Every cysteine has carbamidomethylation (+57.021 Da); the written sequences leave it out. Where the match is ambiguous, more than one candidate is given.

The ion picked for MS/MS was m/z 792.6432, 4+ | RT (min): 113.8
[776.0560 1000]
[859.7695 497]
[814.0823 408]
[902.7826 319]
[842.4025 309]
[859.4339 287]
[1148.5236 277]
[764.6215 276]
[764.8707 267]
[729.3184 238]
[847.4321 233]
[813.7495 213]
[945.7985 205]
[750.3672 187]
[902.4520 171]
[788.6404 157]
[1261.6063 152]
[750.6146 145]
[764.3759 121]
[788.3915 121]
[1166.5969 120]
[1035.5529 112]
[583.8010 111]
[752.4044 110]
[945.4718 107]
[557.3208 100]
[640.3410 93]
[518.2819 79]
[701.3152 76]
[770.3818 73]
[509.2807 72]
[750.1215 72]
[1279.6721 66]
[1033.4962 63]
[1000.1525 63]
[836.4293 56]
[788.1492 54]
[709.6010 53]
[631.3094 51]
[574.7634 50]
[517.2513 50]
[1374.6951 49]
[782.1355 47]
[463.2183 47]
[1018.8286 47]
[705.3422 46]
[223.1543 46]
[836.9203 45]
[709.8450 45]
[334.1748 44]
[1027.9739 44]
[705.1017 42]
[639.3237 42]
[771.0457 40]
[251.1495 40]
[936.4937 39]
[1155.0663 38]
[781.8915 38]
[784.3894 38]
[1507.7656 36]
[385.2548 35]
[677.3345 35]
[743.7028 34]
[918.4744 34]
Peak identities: 223.1543 int. HI-CO, 251.1495 int. HI, 334.1748 b3, 385.2548 y3, 463.2183 b4, 557.3208 y9²⁺, 729.3184 b6, 743.7028 y18³⁺, 764.3759 y25⁴⁺, 764.6215 y25⁴⁺+i, 764.8707 y25⁴⁺+2i, 776.0560 y19³⁺, 788.3915 p-NH3⁴⁺, 788.6404 p-NH3⁴⁺+i, 813.7495 y20³⁺, 814.0823 y20³⁺+i, 836.4293 y13²⁺, 842.4025 b7, 859.4339 y21³⁺, 859.7695 y21³⁺+i, 902.4520 y22³⁺, 902.7826 y22³⁺+i, 945.4718 y23³⁺, 945.7985 y23³⁺+i, 1018.8286 y25³⁺, 1027.9739 b17²⁺, 1148.5236 b19²⁺, 1155.0663 y19-NH3²⁺
Possible peptides:
  LGYEEHIPGQTRDWNEELQTTRELPR (fairly high)
Chemical formula: C137H211N41O46
Calculated mass: 3166.5432 Da
Precursor mass error: +0.2 ppm
Share of listed intensity explained: 67%
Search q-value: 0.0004
Neutral mass: 3166.544 Da
Order not shown by the fragments: G2-Y3, G9-D13, W14-E17, L18-Q19, T20-E23, L24-R26

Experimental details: The study covers Homo sapiens and Mus musculus. Enzymatic digestion was performed using trypsin. Acquisition instrument: Q Exactive.